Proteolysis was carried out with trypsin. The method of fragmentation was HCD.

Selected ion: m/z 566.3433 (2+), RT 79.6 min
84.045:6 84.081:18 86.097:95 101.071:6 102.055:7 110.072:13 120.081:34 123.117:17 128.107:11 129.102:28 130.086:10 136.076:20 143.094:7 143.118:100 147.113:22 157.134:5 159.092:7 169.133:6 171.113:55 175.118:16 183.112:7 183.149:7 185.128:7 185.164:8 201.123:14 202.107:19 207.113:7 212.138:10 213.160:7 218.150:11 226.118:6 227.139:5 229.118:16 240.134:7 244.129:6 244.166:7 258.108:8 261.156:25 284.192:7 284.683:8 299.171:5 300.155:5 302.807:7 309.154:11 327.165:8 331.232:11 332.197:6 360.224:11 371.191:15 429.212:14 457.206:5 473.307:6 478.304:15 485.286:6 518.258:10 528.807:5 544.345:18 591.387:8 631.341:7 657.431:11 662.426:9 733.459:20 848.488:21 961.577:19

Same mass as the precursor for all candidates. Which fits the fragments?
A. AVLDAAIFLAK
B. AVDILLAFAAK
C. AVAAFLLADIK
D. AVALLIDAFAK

Which one? A, AVLDAAIFLAK. Totals of matched b and y ions: 11 for A, 5 for B, 3 for C and 4 for D.

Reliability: 0.99
Ion assignments: K-NH3 immonium = 84.081; L/I immonium = 86.097; F immonium = 120.081; y1-H2O = 129.102; y1-NH3 = 130.086; a2 = 143.118; y1 = 147.113; internal AI-CO = 157.134; b2 = 171.113; internal AI = 185.128; internal VL-CO = 185.164; y2-NH3 = 201.123; internal VL = 213.160; y2 = 218.150; internal LD = 229.118; internal DAA = 258.108; b3 = 284.192; internal LDA = 300.155; y3 = 331.232; internal AIF = 332.197; internal LDAA = 371.191; y4 = 478.304; y5 = 591.387; y6 = 662.426; y7 = 733.459; y8 = 848.488; y9 = 961.577